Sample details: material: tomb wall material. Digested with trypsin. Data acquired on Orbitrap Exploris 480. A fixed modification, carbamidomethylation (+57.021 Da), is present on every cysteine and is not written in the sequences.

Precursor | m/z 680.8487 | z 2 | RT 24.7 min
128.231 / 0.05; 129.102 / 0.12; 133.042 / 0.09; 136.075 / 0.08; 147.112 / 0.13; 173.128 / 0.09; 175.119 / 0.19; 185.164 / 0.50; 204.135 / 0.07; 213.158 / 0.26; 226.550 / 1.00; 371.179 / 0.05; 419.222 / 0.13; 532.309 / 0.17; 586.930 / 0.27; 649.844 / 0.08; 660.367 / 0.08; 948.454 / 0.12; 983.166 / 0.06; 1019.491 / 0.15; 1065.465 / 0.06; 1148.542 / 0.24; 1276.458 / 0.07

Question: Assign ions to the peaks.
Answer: 147.11 -> y1 | 204.14 -> y2 | 419.22 -> y5 | 532.31 -> y6 | 660.37 -> y7 | 948.45 -> y9 | 1019.49 -> y10 | 1148.54 -> y11 | 213.16 -> b2 | 129.10 -> y1-H2O | 185.16 -> a2 | 133.04 -> Imm-C(cam)

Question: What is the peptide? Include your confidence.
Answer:
* IVEACQQLGSAGK (prob. 99%)

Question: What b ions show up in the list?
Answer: b2.

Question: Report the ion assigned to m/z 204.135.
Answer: At m/z 204.135: y2, corresponding to the last 2 residues (GK), charge 1+.

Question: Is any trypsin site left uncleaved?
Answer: Zero missed sites.

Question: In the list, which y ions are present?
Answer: y1, y2, y5, y6, y7, y9, y10 and y11.